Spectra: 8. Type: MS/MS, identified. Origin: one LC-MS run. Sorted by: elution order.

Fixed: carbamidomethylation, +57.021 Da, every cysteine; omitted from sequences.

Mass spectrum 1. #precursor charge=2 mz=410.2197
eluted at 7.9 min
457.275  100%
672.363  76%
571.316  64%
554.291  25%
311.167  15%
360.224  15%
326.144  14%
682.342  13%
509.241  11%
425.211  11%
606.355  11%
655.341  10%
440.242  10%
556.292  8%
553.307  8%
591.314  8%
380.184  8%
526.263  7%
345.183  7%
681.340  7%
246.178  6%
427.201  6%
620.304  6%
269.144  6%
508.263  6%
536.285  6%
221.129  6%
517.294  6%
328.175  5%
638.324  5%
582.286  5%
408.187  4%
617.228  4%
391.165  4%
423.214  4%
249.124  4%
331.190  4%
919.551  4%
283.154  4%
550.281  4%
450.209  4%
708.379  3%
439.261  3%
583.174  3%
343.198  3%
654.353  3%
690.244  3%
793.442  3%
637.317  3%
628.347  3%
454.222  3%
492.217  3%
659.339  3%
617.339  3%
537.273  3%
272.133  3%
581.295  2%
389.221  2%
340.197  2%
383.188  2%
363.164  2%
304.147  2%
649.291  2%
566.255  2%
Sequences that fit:
* FTNPNVK: confident, 99%
Neutral mass: 818.425 Da
Fragment annotation: a2 = 221.129, y2 = 246.178, b2 = 249.124, internal PNV = 311.167, internal NPN = 326.144, y6-17^2 = 328.175, y3-17 = 343.198, y3 = 360.224, b3 = 363.164, internal NPNV = 425.211, y4-18 = 439.261, y4-17 = 440.242, y4 = 457.275, y5-17 = 554.291, y5 = 571.316, y6-18 = 654.353, y6-17 = 655.341, y6 = 672.363

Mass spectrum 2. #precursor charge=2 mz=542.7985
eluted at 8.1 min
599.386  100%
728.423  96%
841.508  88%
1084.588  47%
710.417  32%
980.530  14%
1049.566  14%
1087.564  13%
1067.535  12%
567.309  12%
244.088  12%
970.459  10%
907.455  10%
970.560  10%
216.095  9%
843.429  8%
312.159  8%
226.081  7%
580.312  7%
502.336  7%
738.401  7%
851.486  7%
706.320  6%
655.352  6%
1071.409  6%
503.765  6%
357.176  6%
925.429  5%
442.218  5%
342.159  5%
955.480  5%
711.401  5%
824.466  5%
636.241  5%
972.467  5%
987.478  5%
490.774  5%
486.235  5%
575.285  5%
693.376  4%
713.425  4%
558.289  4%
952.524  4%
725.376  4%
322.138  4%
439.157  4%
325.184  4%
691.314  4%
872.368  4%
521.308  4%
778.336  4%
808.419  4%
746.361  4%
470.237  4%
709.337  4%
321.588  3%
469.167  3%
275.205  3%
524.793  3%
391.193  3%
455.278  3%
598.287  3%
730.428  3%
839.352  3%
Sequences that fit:
* NEIEPNIKK: confident, 99%
Neutral mass: 1083.582 Da
Fragment annotation: a2 = 216.095, b2-18 = 226.081, b2 = 244.088, y2 = 275.205, internal PNI = 325.184, b3 = 357.176, y4 = 502.336, y5 = 599.386, y6-18 = 710.417, y6-17 = 711.401, y6 = 728.423, y7 = 841.508, y8 = 970.560, p = 1084.588

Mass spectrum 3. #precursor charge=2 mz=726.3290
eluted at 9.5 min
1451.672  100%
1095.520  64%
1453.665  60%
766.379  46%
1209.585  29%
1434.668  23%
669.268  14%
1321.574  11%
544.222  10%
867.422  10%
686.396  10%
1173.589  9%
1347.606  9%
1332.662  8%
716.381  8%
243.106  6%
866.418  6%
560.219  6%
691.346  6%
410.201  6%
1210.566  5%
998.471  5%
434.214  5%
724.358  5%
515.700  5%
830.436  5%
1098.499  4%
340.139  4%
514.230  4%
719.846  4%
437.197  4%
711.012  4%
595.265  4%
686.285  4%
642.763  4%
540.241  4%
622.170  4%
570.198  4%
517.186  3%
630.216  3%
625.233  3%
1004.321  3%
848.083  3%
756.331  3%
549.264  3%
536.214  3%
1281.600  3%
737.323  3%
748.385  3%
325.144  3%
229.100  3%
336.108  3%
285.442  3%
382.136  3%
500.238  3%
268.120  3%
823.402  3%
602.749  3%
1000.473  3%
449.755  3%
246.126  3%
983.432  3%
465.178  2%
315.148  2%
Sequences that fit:
* NGANPMTPEEVHR: fairly confident, 90%
Neutral mass: 1450.643 Da
Fragment annotation: b3 = 243.106, y7^2 = 434.214, b7-17 = 669.268, b7 = 686.285, y6 = 766.379, y7 = 867.422, y8 = 998.471, y9 = 1095.520

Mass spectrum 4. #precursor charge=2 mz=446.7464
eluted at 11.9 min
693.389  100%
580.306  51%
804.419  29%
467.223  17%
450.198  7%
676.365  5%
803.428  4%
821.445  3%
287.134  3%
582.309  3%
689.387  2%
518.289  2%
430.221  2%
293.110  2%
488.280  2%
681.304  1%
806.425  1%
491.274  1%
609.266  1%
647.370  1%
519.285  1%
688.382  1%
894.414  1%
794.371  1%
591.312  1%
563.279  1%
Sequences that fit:
* AQLLYER: confident, 99%
Neutral mass: 891.478 Da
Fragment annotation: y2-17 = 287.134, y3-17 = 450.198, y3 = 467.223, internal LLYE = 519.285, y4-17 = 563.279, y4 = 580.306, y5-17 = 676.365, y5 = 693.389, y6-18 = 803.428, y6-17 = 804.419, y6 = 821.445

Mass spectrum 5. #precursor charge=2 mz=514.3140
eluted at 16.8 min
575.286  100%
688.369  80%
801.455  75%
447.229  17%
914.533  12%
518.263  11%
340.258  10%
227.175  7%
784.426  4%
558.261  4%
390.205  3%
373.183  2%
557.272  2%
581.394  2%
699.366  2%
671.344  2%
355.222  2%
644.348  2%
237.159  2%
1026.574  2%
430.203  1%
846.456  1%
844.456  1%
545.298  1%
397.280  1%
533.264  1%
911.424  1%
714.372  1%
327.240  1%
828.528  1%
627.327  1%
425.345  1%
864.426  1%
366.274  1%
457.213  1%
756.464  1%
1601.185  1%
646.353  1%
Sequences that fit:
* ILLIGAGGASR: confident, 99%
Neutral mass: 1026.613 Da
Fragment annotation: b2 = 227.175, b3 = 340.258, y4-17 = 373.183, y4 = 390.205, internal LLIG = 397.280, y5-17 = 430.203, y5 = 447.229, y6 = 518.263, y7-18 = 557.272, y7-17 = 558.261, y7 = 575.286, b6 = 581.394, y8-17 = 671.344, y8 = 688.369, y9-17 = 784.426, y9 = 801.455, y10 = 914.533

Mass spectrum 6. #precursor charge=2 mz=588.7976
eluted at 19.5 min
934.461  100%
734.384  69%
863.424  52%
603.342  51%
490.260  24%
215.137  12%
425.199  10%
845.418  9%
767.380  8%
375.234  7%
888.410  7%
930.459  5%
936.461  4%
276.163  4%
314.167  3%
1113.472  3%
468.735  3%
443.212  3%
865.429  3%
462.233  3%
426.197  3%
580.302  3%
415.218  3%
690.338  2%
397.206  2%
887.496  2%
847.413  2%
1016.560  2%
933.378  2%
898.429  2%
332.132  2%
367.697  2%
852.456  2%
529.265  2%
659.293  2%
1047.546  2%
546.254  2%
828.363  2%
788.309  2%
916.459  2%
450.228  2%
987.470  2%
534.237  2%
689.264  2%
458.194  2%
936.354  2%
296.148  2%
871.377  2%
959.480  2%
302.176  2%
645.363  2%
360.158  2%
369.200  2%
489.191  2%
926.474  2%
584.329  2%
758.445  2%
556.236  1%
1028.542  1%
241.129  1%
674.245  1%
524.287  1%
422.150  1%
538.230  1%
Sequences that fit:
* EIAEMLDVTR: confident, 99%
Neutral mass: 1175.581 Da
Fragment annotation: a2 = 215.137, y2 = 276.163, y5^2 = 302.176, b3 = 314.167, internal MLD = 360.158, y6^2 = 367.697, y3 = 375.234, a4 = 415.218, b4-18 = 425.199, b4 = 443.212, y4 = 490.260, b5-18 = 556.236, y5 = 603.342, y6 = 734.384, y7-18 = 845.418, y7 = 863.424, y8-18 = 916.459, y8 = 934.461, y9 = 1047.546

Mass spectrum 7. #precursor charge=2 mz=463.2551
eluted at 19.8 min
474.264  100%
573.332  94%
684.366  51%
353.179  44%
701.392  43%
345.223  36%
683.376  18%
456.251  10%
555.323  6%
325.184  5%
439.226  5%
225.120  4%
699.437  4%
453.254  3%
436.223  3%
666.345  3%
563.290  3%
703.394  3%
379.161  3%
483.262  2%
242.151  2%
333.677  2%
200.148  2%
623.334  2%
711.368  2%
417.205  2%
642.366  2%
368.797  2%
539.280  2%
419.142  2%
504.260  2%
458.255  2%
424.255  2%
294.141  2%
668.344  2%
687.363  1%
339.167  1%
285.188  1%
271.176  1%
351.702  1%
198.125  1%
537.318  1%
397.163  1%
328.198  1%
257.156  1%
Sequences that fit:
* (-17.03)-QIQVEGLR: confident, 99%
Neutral mass: 924.496 Da
Fragment annotation: b2 = 225.120, y2-17 = 271.176, a3 = 325.184, y3-17 = 328.198, y3 = 345.223, b3 = 353.179, y4-18 = 456.251, y4 = 474.264, y5-18 = 555.323, y5 = 573.332, y6-18 = 683.376, y6-17 = 684.366, y6 = 701.392

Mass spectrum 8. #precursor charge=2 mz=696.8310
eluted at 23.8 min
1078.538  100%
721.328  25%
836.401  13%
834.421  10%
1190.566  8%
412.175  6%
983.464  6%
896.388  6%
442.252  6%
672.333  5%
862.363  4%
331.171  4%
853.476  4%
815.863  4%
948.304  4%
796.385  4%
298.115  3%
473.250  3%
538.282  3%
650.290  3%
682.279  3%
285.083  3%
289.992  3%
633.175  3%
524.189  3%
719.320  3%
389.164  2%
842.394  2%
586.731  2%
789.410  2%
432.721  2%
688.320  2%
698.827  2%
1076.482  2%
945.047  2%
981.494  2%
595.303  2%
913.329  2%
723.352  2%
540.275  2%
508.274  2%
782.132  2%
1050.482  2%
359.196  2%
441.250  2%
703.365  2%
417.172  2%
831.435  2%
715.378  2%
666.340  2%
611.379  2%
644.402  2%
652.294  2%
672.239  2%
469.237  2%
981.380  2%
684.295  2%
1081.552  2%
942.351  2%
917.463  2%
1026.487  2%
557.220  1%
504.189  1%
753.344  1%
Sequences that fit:
* DAQPFIADWMAK: fairly confident, 90%
Neutral mass: 1391.647 Da
Fragment annotation: internal WMA = 389.164, b4 = 412.175, internal ADWM = 504.189, y5 = 650.290, b6 = 672.333, p-17^2 = 688.320, y6 = 721.328, y7 = 834.421, y8 = 981.494, b9-18 = 1026.487, y9 = 1078.538

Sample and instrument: Proteins were subjected to digestion with trypsin. Acquired on timsTOF Pro.